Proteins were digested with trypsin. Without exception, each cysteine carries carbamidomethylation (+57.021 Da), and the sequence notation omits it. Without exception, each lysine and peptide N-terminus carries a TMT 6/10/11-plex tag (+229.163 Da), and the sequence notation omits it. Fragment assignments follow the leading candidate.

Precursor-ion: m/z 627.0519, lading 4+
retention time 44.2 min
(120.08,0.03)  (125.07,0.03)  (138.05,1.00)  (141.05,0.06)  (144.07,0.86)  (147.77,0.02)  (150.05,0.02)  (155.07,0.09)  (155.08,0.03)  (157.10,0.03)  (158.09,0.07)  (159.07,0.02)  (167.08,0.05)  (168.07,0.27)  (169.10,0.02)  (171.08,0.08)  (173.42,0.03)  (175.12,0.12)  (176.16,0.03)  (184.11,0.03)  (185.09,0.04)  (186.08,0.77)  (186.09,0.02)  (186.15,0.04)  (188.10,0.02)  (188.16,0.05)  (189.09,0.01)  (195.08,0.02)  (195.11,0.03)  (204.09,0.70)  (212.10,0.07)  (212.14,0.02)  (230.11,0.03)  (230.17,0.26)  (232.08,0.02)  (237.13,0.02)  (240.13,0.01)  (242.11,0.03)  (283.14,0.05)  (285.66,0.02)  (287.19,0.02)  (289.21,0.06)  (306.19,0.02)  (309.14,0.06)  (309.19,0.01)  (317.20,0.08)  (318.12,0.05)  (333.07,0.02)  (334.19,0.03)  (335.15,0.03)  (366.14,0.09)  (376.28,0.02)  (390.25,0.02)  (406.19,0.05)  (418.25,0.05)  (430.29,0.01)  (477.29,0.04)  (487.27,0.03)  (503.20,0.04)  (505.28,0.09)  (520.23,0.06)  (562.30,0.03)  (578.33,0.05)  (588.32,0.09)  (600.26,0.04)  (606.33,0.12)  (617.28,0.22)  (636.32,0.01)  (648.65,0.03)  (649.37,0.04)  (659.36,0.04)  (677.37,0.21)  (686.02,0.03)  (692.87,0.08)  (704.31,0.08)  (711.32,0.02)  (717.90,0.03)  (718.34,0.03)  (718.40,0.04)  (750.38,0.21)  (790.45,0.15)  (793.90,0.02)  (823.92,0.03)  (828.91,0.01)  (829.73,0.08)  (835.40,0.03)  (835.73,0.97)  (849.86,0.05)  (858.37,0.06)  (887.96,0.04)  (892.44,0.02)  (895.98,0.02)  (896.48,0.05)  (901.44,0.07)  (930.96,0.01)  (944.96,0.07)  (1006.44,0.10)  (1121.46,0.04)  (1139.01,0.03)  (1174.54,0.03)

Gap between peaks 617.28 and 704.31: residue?
With a residue mass of 87.03, serine (S) matches the gap of 87.03.

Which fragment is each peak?
y1-NH3 (158.09); y1 (175.12); whole tag (230.17); int(PNA) (283.14); a1 (289.21); y5++ (309.14); b1 (317.20); y2-NH3 (318.12); y2 (335.15); a2 (390.25); y3 (406.19); b2 (418.25); a3 (477.29); b3-H2O (487.27); y4-NH3 (503.20); b3 (505.28); y4 (520.23); a4 (578.33); b4-H2O (588.32); y5-NH3 (600.26); b4 (606.33); y5 (617.28); a5 (649.37); b5-H2O (659.36); b5 (677.37); b11++ (692.87); y6 (704.31); b12++ (750.38); b6 (790.45); b13++ (793.90); precursor+++ (835.73); y15-NH3++ (849.86); y15++ (858.37); b15-H2O++ (892.44); b15++ (901.44); b16++ (944.96); y9 (1006.44); y10 (1121.46)

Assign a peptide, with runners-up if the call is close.
1. STSTALPPREDDSSQSPNACR (prob. 99%)

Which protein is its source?
Endoplasmic reticulum-Golgi intermediate compartment protein 2 (ERGIC2, Q96RQ1), residues 151 to 171.